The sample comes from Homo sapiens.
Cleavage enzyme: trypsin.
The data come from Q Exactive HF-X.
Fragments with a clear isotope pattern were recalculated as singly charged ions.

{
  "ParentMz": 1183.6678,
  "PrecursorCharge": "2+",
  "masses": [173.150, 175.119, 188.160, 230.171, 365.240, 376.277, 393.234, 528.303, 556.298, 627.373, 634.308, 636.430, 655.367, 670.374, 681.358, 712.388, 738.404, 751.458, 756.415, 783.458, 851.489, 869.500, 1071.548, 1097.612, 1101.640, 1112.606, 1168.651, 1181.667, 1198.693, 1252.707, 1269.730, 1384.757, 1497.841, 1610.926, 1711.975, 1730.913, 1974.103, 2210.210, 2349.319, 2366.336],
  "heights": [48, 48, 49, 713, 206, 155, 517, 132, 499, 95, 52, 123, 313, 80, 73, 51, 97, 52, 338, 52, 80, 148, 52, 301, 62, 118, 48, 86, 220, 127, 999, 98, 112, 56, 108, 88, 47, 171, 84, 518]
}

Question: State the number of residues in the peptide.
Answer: 16 residues.

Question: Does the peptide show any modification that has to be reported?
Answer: Yes, a TMT 6/10/11-plex tag on the N-terminus and a TMT 6/10/11-plex tag on K16.

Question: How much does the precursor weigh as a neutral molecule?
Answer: With 1.00728 as the proton mass, (m/z − 1.00728) × 2 = 2365.321 Da.

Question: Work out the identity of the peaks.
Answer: 376.28 y1 +K(tmt), 636.43 y3 +FI, 751.46 y4 +D, 1101.64 y7 +GHR, 1198.69 y8 +P, 1269.73 y9 +A, 1384.76 y10 +D, 1497.84 y11 +I, 1610.93 y12 +I, 1711.98 y13 +T, 1974.10 y15 +YV, 393.23 b1 +(tmt)-Y, 556.30 b2 +Y, 655.37 b3 +V, 756.42 b4 +T, 869.50 b5 +I, 1097.61 b7 +ID, 1168.65 b8 +A, 1730.91 b13, 1181.67 y8-NH3, 1252.71 y9-NH3, 738.40 b4-H2O, 851.49 b5-H2O, 365.24 a1, 528.30 a2, 627.37 a3, 2366.34 parent, 230.17 cleaved tag

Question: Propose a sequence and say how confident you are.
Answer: (tmt)-YYVTIIDAPGHRDFIK(tmt), probability 0.99